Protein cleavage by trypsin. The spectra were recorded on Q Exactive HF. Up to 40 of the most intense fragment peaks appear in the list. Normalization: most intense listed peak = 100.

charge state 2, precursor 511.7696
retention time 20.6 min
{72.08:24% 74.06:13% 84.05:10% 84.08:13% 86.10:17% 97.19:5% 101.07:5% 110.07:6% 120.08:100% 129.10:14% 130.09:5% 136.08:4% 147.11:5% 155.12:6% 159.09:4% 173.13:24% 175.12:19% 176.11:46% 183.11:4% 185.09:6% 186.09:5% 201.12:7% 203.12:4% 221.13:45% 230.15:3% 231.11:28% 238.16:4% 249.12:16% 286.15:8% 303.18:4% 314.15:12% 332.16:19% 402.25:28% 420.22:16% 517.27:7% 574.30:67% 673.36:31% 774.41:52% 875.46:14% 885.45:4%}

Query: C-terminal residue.
Arginine (R).

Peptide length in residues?
Peptide length = 9 residues.

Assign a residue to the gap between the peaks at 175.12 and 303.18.
Spacing 128.06 -> glutamine (Q), residue mass 128.06.

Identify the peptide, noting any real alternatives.
FTTVGDVQR
ID confidence: very strong

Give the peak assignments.
120.08  F immonium
574.30  y5
774.41  y7
221.13  a2
673.36  y6
231.11  b2-18
402.25  y3
72.08  V immonium
173.13  TV-28 internal
175.12  y1
332.16  b3-18
249.12  b2
875.46  y8
74.06  T immonium
84.05  Q-17 immonium
286.15  y2-17
201.12  TV internal
517.27  y4
101.07  Q immonium
183.11  TV-18 internal
303.18  y2

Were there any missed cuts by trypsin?
It has none.